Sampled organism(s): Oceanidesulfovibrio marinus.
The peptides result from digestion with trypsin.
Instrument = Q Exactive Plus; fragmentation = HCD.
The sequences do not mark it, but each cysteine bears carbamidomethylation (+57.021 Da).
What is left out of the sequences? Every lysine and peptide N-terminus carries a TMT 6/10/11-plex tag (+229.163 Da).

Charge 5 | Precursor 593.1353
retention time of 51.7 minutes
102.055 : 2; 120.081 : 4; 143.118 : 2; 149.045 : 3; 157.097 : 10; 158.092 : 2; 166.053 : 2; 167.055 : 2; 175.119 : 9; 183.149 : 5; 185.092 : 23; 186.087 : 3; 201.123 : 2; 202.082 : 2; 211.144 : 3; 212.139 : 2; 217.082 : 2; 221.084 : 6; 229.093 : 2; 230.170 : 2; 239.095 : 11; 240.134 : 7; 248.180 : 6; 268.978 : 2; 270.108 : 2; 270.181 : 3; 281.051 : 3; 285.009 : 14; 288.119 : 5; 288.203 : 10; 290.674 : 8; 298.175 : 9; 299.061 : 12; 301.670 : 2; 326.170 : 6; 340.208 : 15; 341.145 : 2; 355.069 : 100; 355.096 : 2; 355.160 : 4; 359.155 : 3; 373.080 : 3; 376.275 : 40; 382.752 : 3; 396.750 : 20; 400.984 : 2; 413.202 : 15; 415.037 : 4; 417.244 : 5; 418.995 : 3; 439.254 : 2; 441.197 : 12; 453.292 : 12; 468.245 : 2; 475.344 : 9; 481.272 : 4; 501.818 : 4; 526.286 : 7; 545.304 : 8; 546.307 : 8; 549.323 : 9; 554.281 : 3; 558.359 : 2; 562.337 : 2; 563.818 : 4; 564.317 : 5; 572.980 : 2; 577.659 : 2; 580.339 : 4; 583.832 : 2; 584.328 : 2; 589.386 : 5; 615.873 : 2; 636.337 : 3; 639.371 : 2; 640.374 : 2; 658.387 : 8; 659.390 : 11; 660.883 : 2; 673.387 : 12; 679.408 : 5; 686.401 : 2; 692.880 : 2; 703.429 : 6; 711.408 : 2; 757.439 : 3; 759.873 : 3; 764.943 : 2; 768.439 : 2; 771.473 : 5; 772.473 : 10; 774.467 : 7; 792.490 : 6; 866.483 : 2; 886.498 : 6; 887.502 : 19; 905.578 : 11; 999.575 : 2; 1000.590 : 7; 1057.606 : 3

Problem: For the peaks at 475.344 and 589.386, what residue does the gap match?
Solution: Gap 114.042: asparagine (N), residue mass 114.043.

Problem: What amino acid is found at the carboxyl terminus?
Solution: K, lysine.

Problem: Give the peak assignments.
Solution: 376.28 -> y1 +K, 475.34 -> y2 +V, 589.39 -> y3 +N, 703.43 -> y4 +N, 774.47 -> y5 +A, 481.27 -> b2 +NH, 580.34 -> b3 +V, 290.67 -> b3(2+), 679.41 -> b4 +V, 340.21 -> b4(2+), 792.49 -> b5 +I, 396.75 -> b5(2+), 905.58 -> b6 +L, 453.29 -> b6(2+), 501.82 -> b7(2+) +P, 558.36 -> b8(2+) +L, 615.87 -> b9(2+) +D, 673.39 -> b10(2+) +D, 686.40 -> y4-17, 757.44 -> y5-17, 270.11 -> int. ASE-18, 288.12 -> int. ASE, 326.17 -> int. PLD, 359.16 -> int. AASE, 439.25 -> int. LPLD, 441.20 -> int. PLDD, 554.28 -> int. PLDDL, 102.06 -> imm(E), 230.17 -> cleaved tag

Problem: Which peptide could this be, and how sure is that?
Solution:
  NHVVILPLDDLSNAASEAVANNVK (confident, 99%)

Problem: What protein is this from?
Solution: D-galactarate dehydratase (DQK91_14340, A0A6P1ZDD1), residues 19 to 42.

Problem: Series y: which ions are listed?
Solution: y1, y2, y3, y4 and y5.

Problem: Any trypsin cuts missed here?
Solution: No missed sites.